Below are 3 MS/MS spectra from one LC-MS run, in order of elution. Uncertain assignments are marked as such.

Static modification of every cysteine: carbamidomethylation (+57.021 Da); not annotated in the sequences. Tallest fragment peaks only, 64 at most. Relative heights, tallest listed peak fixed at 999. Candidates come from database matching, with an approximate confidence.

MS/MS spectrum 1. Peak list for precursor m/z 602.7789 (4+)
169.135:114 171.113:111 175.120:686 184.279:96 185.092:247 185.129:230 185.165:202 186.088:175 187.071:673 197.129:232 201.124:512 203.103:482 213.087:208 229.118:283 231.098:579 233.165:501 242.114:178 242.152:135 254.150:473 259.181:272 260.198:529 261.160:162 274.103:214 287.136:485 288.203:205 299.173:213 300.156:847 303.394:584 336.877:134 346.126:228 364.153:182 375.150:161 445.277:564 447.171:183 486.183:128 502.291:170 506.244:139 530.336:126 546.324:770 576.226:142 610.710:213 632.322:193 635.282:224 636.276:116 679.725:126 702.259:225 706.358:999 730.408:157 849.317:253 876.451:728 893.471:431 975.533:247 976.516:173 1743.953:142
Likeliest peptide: unidentified
Measured neutral mass: 2407.086 Da

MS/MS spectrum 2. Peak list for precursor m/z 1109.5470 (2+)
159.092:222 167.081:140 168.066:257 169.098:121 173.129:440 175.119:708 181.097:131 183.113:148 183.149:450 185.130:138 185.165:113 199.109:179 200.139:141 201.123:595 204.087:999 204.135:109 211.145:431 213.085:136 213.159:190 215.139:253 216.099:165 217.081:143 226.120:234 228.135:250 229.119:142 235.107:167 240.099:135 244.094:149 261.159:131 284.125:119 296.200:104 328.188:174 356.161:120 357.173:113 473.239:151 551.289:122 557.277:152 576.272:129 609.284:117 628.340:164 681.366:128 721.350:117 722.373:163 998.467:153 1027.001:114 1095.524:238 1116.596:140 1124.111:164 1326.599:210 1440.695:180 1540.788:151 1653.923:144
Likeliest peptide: unidentified
Measured neutral mass: 2217.079 Da

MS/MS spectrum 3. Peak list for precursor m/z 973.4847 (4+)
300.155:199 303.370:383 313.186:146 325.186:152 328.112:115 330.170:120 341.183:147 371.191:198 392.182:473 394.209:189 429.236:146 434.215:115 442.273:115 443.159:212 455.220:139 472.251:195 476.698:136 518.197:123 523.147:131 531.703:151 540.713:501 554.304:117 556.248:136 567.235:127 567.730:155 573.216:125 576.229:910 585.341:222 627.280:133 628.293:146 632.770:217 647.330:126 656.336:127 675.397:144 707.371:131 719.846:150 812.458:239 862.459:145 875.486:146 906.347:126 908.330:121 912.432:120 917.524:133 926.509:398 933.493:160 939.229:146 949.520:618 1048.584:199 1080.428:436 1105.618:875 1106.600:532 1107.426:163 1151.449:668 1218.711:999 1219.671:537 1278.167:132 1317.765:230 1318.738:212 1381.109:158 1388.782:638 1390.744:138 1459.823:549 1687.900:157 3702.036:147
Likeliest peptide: no peptide assigned
Measured neutral mass: 3889.910 Da

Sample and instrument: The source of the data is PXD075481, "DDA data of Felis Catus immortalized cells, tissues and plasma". This one is from Felis catus. The sample: material: brain tissue; health: healthy. Peptides were produced with trypsin as the protease. The instrument was Q Exactive HF, and the fragmentation method was HCD.